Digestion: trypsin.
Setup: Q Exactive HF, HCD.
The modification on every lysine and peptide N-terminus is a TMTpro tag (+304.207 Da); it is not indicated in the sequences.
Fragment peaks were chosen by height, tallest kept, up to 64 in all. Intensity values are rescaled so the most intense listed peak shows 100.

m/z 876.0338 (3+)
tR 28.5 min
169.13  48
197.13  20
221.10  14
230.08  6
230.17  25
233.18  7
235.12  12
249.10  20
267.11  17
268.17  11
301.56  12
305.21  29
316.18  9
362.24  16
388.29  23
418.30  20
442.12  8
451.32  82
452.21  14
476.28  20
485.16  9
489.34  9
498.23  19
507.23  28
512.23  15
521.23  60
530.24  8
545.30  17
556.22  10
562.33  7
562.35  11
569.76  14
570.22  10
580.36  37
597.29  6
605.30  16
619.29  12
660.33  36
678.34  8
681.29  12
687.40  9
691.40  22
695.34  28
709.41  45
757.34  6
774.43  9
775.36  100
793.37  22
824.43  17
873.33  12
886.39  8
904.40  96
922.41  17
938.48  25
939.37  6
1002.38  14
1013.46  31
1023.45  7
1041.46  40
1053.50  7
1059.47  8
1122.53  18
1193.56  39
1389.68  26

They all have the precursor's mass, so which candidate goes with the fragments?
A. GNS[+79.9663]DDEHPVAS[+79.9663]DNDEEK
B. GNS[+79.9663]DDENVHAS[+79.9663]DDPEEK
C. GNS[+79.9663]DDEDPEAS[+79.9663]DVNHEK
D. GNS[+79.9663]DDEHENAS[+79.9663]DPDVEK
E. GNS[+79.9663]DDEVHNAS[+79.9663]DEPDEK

Candidate A, GNS[+79.9663]DDEHPVAS[+79.9663]DNDEEK. Series b and y, matched ions: 11 for A, 7 for B, 6 for C, 7 for D and 6 for E.

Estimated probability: 0.99
Explained peaks:
- 451.32: y1
- 580.36: y2
- 709.41: y3
- 824.43: y4
- 938.48: y5
- 1053.50: y6
- 362.24: b1
- 476.28: b2
- 873.33: b5
- 1002.38: b6
- 570.22: b7++
- 562.35: y2-H2O
- 691.40: y3-H2O
- 1122.53: y7-H3PO4
- 1193.56: y8-H3PO4
- 597.29: y8-H3PO4++
- 1389.68: y10-H3PO4
- 695.34: y10-H3PO4++
- 545.30: b3-H3PO4
- 660.33: b4-H3PO4
- 775.36: b5-H3PO4
- 904.40: b6-H3PO4
- 1041.46: b7-H3PO4
- 521.23: b7-H3PO4++
- 569.76: b8-H3PO4++
- 619.29: b9-H3PO4++
- 169.13: int. PV-CO
- 197.13: int. PV
- 230.08: int. DN
- 235.12: int. HP
- 249.10: int. EH-H2O
- 267.11: int. EH
- 268.17: int. PVA
- 305.21: tag ion